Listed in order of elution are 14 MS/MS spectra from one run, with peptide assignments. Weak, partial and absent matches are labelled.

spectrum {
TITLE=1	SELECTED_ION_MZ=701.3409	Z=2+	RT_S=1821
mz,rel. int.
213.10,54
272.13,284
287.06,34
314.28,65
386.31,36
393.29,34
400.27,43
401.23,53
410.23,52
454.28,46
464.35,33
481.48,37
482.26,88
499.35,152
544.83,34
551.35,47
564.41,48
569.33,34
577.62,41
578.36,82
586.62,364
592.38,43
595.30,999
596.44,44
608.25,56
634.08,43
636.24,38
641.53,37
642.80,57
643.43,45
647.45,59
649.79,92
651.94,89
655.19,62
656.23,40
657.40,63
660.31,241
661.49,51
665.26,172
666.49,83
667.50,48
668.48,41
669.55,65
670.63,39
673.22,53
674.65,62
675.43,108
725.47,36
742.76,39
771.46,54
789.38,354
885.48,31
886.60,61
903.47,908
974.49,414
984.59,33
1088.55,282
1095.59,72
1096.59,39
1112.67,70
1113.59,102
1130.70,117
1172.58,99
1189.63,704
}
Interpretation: no peptide assigned

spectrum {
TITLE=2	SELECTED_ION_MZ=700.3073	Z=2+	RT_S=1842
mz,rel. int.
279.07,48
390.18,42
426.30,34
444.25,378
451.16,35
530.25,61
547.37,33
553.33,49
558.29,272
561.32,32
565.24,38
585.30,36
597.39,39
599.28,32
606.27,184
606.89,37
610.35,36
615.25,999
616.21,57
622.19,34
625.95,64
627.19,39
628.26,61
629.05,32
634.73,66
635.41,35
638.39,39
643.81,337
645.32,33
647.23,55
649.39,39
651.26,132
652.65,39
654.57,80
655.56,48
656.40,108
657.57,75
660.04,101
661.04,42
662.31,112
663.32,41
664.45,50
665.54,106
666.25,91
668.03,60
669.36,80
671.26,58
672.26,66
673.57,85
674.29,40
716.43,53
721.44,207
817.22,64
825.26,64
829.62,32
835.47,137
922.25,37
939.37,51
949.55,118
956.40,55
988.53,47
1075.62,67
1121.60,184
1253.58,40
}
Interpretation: YDGS(fo)NNYNPSLK (strong, 85%)
Cleavages seen: 7 of 11
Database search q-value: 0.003
Fragment annotation:
y4	444.25
y5 +N	558.29
y6 +Y	721.44
y7 +N	835.47
y8 +N	949.55
y10 +GS(fo)	1121.60
y10(2+)	561.32
b2 +YD	279.07
b4 +GS(fo)	451.16
b5 +N	565.24
b8 +NYN	956.40
b11 +PSL	1253.58
y4-H2O	426.30
b6-NH3	662.31
b7-NH3	825.26
b8-NH3	939.37
a6	651.26
b6-NH3 iso1	663.32

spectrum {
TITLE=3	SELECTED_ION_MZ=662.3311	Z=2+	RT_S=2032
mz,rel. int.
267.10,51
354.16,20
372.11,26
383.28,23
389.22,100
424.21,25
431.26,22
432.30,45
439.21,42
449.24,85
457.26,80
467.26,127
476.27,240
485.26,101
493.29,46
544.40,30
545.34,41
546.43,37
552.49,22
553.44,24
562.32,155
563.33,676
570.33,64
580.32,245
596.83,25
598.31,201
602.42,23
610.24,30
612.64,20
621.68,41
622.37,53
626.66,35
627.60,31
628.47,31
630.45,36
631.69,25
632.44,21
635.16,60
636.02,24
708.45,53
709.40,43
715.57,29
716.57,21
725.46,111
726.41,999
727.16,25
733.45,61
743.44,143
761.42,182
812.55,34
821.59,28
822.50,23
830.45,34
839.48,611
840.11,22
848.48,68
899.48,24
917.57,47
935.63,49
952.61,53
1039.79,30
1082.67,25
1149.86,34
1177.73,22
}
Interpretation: S(-h2o)SQSLLYSSNQK (moderate, 65%); or SS(-h2o)QSLLYSSNQK (very weak, 25%)
Positional isomers that this scan does not fully resolve.
Fragment annotation (top candidate):
y3 +NQK	389.22
y4 +S	476.27
y5 +S	563.33
y6 +Y	726.41
y7 +L	839.48
y8 +L	952.61
b4	372.11
b5 +L	485.26
b6 +L	598.31
b7 +Y	761.42
b8 +S	848.48
b11 +SNQ	1177.73
y5-H2O	545.34
y6-H2O	708.45
b3-H2O	267.10
b4-H2O	354.16
b5-H2O	467.26
b6-H2O	580.32
b7-H2O	743.44
b8-H2O	830.45
b9-H2O	917.57
a5	457.26
a6	570.33
a7	733.45

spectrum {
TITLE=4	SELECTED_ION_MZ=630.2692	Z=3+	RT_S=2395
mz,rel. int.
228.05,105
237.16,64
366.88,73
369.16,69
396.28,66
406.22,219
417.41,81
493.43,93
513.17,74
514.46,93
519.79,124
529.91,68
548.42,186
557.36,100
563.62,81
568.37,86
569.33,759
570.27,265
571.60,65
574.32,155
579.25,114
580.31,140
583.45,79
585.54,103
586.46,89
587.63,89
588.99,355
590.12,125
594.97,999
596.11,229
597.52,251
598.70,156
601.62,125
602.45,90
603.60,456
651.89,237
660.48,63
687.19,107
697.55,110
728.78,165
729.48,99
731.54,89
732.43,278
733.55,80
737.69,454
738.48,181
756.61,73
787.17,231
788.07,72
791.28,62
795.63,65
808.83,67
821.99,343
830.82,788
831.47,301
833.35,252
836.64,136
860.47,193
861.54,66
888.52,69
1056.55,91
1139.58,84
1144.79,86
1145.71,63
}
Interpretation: LNSVTTEDTATYYC(cam)AR and an aluminium ion in place of three protons (+23.958 Da), position not fixed by the fragments (strong, 90%)
Fragment annotation:
y3 +C(cam)AR	406.22
y4 +Y	569.33
y5 +Y	732.43
y5(2+)	366.88
y6 +T	833.35
y6(2+)	417.41
y14(2+)	831.47
y15(2+) +N	888.52
b9(2+)	493.43
b10 +A	1056.55
b11(2+) +T	579.25
y12-H2O(2+)	729.48
b4-H2O	396.28
b10-H2O(2+)	519.79
b12-H2O(2+)	651.89
b2 or y2-H2O	228.05
y4 iso1	570.27
y5 iso1	733.55

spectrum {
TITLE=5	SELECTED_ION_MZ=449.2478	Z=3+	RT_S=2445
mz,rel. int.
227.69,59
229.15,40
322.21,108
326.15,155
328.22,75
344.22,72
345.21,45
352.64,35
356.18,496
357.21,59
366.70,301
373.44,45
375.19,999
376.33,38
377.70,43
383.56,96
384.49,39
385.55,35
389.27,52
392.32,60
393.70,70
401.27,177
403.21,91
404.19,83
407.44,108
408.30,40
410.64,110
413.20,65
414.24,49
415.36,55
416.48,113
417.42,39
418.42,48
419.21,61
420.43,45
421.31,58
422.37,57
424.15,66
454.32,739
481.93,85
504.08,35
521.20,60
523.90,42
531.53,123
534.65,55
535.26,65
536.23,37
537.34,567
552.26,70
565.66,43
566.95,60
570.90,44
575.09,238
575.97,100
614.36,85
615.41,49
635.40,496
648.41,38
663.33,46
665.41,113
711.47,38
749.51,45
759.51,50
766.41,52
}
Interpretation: VPIT(-h2o)QNPC(cam)PPLK (strong, 85%)
Cleavages seen: 4 of 11
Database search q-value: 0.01
Fragment annotation:
y4	454.32
y5 +C(cam)	614.36
y6 +P	711.47
y6(2+)	356.18
b5	521.20
b6 +N	635.40
b7(2+) +P	366.70
b4-H2O	375.19
b4-H2O iso1	376.33

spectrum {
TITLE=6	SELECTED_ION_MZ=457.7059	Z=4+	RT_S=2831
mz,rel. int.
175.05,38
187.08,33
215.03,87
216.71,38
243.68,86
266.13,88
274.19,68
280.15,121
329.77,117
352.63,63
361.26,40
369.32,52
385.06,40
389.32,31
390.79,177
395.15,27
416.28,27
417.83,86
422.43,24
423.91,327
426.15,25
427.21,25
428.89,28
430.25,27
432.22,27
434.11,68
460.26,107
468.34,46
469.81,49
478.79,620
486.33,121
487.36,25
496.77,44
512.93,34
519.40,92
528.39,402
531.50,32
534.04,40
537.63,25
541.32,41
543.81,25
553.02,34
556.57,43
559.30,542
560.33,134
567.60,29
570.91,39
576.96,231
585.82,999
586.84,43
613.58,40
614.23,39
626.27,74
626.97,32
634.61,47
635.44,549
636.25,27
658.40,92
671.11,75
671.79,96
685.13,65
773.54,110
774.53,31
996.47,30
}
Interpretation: VTC(cam)VVVDVSEDDPDVR with an aluminium ion in place of three protons (+23.958 Da) (unlocalised) (strong, 90%)
Protein's organism: Mus musculus
Fragment annotation:
y1 +R	175.05
y2 +V	274.19
y3 +D	389.32
y4 +P	486.33
y4(2+)	243.68
y8(2+)	478.79
y9(2+) +V	528.39
y10(2+) +D	585.82
y11(2+) +V	635.44
b3 +VTC(cam)	361.26
b4 +V	460.26
b5 +V	559.30
b5(2+)	280.15
b6 +V	658.40
b6(2+)	329.77
b7 +D	773.54
b12(2+)	671.79
y4-H2O	468.34
y9-H2O(2+)	519.40
y10-H2O(2+)	576.96
b5-H2O	541.32
y4 iso1	487.36
b5 iso1	560.33
b7 iso1	774.53

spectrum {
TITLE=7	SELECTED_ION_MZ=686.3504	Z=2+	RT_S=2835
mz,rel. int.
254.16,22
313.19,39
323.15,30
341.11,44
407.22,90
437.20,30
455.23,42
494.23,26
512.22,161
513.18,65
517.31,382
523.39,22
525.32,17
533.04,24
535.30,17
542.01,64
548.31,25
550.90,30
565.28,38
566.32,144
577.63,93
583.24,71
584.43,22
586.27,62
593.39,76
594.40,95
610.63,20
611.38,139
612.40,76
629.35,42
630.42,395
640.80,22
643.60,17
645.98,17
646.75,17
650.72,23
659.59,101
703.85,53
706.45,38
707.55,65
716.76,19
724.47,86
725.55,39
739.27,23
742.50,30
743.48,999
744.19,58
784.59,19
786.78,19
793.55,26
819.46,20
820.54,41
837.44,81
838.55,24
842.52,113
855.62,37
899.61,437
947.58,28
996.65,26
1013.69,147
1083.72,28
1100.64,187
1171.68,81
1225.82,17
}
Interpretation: unknown

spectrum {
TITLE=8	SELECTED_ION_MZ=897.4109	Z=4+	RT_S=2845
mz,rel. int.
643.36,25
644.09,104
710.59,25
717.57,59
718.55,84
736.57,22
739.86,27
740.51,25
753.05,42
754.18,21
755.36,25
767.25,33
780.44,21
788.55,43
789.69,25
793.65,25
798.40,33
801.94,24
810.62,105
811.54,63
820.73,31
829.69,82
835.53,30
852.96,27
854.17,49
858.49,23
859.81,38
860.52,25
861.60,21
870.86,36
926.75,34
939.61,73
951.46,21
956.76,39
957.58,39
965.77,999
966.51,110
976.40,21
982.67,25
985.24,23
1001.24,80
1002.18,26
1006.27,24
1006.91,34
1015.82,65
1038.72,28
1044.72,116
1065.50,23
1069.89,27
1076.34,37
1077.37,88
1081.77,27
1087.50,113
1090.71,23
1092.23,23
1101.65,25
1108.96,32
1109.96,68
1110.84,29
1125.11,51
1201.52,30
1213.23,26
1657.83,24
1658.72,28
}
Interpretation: TLLEGEESRM(ox)SGEC(triox)APNVSVSVSTSHTTISGGGSR (strong, 85%)
Cleavages seen: 9 of 34
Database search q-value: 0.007
Protein's organism: Homo sapiens
Fragment annotation:
y9	835.53
y17(2+)	810.62
y20(2+) +PNV	965.77
y20(3+)	644.09
y21(2+) +A	1001.24
y25(2+)	1213.23
y32(3+)	1087.50
b6	643.36
b13(2+)	718.55
b15 +C(triox)A	1657.83
b15(2+)	829.69
b20(2+)	1077.37
b15 iso1	1658.72

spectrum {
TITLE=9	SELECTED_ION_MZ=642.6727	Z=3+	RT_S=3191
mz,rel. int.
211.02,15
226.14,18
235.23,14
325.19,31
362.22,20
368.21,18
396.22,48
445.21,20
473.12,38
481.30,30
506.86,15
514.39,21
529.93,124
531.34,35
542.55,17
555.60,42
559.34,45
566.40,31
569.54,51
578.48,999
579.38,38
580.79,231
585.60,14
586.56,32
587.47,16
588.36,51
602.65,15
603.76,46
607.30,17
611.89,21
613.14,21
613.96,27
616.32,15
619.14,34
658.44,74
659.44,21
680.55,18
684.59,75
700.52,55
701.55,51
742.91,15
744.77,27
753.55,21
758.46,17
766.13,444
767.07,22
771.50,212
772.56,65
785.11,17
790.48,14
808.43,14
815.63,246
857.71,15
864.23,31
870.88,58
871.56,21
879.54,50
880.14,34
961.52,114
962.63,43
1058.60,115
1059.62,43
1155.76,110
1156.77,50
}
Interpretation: APQVYVLPPPAEEMT(fo)KK (moderate, 75%)
Fragment annotation:
y8	961.52
y8(2+)	481.30
y9 +P	1058.60
y9(2+)	529.93
y10 +P	1155.76
y10(2+)	578.48
y12(2+) +VL	684.59
y13(2+) +Y	766.13
y14(2+) +V	815.63
y15(2+) +Q	879.54
b4	396.22
b5 +Y	559.34
b6 +V	658.44
b7 +L	771.50
y15-H2O(3+)	580.79
a5	531.34
b6 iso1	659.44
b7 iso1	772.56
y8 iso1	962.63
y9 iso1	1059.62
y10 iso1	1156.77

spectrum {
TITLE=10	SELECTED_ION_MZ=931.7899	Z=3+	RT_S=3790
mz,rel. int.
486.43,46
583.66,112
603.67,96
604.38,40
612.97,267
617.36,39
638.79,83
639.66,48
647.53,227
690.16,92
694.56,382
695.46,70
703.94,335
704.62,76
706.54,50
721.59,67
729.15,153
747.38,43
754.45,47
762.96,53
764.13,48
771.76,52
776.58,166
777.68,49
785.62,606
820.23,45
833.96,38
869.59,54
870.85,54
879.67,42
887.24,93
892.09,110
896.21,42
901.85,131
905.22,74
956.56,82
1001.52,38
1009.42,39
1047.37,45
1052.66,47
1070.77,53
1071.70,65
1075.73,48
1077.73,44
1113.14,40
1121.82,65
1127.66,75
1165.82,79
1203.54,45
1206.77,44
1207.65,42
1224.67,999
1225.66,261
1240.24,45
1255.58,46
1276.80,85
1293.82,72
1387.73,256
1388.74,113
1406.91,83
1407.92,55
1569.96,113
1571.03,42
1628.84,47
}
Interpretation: not identified

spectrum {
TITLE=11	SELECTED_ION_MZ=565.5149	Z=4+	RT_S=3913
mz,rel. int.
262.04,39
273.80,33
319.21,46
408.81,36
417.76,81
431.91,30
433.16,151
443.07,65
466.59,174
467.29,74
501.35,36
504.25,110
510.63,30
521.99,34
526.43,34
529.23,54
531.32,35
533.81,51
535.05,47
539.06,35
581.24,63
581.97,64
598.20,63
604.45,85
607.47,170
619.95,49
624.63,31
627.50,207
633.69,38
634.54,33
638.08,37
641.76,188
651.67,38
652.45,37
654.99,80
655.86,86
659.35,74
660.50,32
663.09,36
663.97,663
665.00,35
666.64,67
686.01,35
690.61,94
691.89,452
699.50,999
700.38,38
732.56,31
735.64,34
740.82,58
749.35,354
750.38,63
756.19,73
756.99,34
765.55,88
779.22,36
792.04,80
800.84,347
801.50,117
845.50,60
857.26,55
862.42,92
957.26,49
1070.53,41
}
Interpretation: FNVGTDDIAIEESNAIINDGK with an aluminium ion in place of three protons (+23.958 Da) (unlocalised) (strong, 90%)
Fragment annotation:
y3 +DGK	319.21
y4 +N	433.16
y6 +II	659.35
y11(2+)	607.47
y12(2+) +I	663.97
y13(2+) +A	699.50
b2 +FN	262.04
b7	749.35
b8 +I	862.42
b14(2+)	765.55
b15(2+) +A	800.84
y5-NH3	529.23
b12-H2O(2+)	655.86
y6 iso1	660.50
b7 iso1	750.38

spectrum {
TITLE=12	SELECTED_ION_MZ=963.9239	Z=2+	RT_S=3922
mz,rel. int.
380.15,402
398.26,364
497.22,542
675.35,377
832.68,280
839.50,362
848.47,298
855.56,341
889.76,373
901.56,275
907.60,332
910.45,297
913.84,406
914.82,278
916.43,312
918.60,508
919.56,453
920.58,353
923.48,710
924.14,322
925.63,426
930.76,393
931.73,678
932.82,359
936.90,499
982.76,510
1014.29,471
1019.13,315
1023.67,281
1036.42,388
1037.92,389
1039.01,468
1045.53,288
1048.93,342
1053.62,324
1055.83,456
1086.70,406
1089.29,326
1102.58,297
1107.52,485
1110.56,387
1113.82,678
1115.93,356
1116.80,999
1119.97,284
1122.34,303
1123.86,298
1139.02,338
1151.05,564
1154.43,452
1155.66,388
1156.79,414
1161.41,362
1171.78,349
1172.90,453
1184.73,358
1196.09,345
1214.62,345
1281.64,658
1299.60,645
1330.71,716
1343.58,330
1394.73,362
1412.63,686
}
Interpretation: (fo)-NTATVLDSDGSYFMYSK (very weak, 30%)
Fragment annotation:
y5	675.35
y7 +SY	925.63
y8 +G	982.76
y10 +SD	1184.73
y11 +D	1299.60
y12 +L	1412.63
b4-H2O	398.26

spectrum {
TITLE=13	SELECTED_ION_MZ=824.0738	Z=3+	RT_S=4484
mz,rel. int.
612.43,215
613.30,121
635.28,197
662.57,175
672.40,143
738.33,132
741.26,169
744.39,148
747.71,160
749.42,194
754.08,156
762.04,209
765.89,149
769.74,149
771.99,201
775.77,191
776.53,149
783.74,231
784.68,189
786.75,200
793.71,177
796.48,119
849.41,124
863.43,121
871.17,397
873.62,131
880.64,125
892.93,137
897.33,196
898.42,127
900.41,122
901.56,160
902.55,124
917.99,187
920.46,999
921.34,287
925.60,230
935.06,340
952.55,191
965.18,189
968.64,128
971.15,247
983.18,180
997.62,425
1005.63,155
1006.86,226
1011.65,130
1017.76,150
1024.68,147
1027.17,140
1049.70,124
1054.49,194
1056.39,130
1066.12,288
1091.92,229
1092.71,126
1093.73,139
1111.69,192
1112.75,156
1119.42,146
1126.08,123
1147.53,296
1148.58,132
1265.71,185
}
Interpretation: TMIIYFDQVLVNIGNNFDSE(-h2o)R (very weak, 35%); or TMIIYFDQVLVNIGNNFD(-h2o)SER (very weak, 30%); or TMIIYFDQVLVNIGNNFDS(-h2o)ER (very weak, 25%)
Positional isomers that this scan does not fully resolve.
Fragment annotation (top candidate):
y5	635.28
y6 +N	749.42
y7 +N	863.43
y8 +G	920.46
y10 +NI	1147.53
b9	1111.69
b11(2+) +LV	662.57
b18(2+)	1049.70
y17-H2O(2+)	997.62
y8 iso1	921.34
b9 iso1	1112.75

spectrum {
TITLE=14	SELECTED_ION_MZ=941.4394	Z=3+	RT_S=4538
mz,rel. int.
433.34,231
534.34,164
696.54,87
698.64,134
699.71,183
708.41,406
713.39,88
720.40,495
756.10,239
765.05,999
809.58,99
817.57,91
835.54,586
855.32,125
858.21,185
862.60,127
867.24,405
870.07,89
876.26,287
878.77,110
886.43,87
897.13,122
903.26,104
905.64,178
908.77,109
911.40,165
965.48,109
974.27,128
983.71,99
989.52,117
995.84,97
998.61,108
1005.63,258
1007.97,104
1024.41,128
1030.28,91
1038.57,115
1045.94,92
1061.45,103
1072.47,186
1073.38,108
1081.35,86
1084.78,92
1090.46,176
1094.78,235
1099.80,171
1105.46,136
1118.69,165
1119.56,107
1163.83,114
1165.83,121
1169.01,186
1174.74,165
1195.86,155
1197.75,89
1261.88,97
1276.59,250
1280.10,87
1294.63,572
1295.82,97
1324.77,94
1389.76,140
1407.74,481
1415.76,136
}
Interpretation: EFSLTC(triox)M(ox)ITGFLPAEIAVDWTSNGR (very weak, 35%)
Fragment annotation:
y4	433.34
y5 +T	534.34
y6 +W	720.40
y7 +D	835.54
y9 +AV	1005.63
y10 +I	1118.69
y13 +PAE	1415.76
y13(2+)	708.41
y14(2+) +L	765.05
y16(2+) +GF	867.24
y18(2+) +IT	974.27
b8	989.52
b9 +T	1090.46
b11 +GF	1294.63
b12 +L	1407.74
b21(2+)	1195.86
b24(2+) +SNG	1324.77
b11-H2O	1276.59
y10 iso1	1119.56
b11 iso1	1295.82

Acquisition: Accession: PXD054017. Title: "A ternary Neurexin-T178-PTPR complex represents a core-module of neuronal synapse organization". The study covers Mus musculus and Rattus norvegicus. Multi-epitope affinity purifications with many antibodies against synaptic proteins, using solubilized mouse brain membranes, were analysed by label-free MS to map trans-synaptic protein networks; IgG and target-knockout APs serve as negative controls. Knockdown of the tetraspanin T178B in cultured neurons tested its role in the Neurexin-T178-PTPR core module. The sample: material: brain membrane fraction; genotype: HA-CBLN1 knock-in; treatment: affinity purification with anti-HA-CBLN1; method: Orbitrap Elite, CID top10. The proteins underwent trypsin digestion. Fragment masses are of low resolution, good to about 0.5 m/z.